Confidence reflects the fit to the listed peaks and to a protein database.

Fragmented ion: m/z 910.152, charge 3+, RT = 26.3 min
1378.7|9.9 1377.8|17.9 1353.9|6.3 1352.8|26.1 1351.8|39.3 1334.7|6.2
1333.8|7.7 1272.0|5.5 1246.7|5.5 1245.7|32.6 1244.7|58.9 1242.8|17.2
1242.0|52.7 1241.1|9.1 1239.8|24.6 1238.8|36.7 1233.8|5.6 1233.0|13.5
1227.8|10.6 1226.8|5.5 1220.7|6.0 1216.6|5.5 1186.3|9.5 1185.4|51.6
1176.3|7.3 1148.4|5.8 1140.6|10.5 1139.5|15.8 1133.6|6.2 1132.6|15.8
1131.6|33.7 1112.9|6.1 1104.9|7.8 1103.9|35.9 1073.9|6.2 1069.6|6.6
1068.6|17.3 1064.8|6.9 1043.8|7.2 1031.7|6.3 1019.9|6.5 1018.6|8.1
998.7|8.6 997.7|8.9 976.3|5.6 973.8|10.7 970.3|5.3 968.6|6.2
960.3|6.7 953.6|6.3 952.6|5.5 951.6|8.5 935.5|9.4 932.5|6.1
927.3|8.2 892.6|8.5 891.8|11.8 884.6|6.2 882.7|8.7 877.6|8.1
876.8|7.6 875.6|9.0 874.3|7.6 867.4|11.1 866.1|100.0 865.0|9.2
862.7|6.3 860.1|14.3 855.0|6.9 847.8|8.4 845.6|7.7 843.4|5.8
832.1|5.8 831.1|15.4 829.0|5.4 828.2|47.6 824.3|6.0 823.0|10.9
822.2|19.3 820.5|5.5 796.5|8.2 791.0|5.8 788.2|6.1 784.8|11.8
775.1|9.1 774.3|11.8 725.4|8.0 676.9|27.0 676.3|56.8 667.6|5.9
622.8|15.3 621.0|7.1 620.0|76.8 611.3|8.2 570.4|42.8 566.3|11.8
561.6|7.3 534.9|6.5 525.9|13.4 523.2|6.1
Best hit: QILGQLDGGSVAVLPVIDSTNQYLLD (fairly high)
Intensity explained: 38%
Source protein: Bifunctional ligase/repressor BirA (birA, P06709)
Protein positions: 71-96
Species: Escherichia coli
Termini: one end was not made by the enzyme
Order not shown by the fragments: Q1-G9, S10-A12, P15-V16, D18-Q22, L25-D26
Matched peaks: 1377.8 (y12), 882.7 (b9), 1139.5 (b12), 1238.8 (b13), 620.0 (b13²⁺), 1351.8 (b14), 676.3 (b14²⁺), 774.3 (b16²⁺), 831.1 (b17²⁺), 1103.9 (b22²⁺), 1185.4 (b23²⁺), 1242.0 (b24²⁺), 935.5 (y8-H2O), 951.6 (b10-H2O), 973.8 (b20-H2O²⁺), 822.2 (b17-H2O²⁺ or y15-H2O²⁺), 1068.6 (y9 or b11), 952.6 (b10-H2O+i), 1140.6 (b12+i), 1239.8 (b13+i), 1352.8 (b14+i), 1378.7 (y12+i)

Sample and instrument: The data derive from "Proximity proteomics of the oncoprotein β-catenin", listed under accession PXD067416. Organism(s): Homo sapiens. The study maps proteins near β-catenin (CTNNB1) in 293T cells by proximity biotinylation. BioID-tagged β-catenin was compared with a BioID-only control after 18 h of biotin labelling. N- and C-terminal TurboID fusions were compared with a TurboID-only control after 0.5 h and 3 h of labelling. Sample conditions: strain: HEK293T; material: cells, streptavidin pull-down of biotinylated proteins; treatment: biotin; dose: 50 µM biotin; time: 18 h biotin labelling; medium: DMEM with 10% fetal bovine serum. Peptides were produced with trypsin as the protease. Run on LTQ Orbitrap Velos, fragmented with CID. Fragments were measured at unit resolution, so match them within 0.5 m/z.